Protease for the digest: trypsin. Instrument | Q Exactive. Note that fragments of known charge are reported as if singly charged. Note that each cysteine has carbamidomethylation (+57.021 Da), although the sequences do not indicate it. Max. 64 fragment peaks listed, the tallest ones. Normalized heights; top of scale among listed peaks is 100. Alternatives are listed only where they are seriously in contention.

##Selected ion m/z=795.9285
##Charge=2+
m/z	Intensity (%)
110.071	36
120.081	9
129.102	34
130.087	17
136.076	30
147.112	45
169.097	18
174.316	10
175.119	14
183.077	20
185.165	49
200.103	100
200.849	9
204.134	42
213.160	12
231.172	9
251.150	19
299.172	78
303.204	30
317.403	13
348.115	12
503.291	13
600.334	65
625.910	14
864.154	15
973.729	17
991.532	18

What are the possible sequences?
1. AQVIHVDIDPAEVGK	high, 99%

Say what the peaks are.
147.112 -> y1, 204.134 -> y2, 303.204 -> y3, 503.291 -> y5, 600.334 -> y6, 200.103 -> b2, 299.172 -> b3, 991.532 -> b9, 129.102 -> y1-H2O, 130.087 -> y1-NH3, 183.077 -> b2-NH3, 169.097 -> internal-PA, 185.165 -> internal-VI-CO, 213.160 -> internal-VI, 251.150 -> internal-IH, 110.071 -> imm(H)

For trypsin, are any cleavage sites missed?
No missed sites.

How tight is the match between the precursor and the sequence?
That is an error of +0.7 ppm, since the calculated m/z is 795.9279.

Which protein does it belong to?
Acetolactate synthase (Synpcc7942_0139, Q31RZ8), residues 309 to 323 (shared; other genes: 1).